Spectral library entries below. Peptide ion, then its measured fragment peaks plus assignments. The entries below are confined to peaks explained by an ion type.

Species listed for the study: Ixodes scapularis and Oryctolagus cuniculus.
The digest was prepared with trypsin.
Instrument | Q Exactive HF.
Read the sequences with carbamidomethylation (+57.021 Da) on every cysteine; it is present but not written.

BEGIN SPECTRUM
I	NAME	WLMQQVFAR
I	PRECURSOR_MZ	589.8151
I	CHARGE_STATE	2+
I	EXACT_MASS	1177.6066
m/z (Th) | rel_int | ion
84.045 | 24 | immonium Q-NH3
86.097 | 75 | immonium L/I
101.072 | 14 | immonium Q
104.053 | 14 | immonium M
120.082 | 33 | immonium F
159.093 | 48 | immonium W
175.120 | 21 | y1+
272.177 | 100 | a2+
300.173 | 35 | b2+
393.226 | 15 | y3+
492.295 | 19 | y4+
620.358 | 20 | y5+
748.416 | 19 | y6+
879.455 | 35 | y7+
END SPECTRUM
Estimated confidence: 99%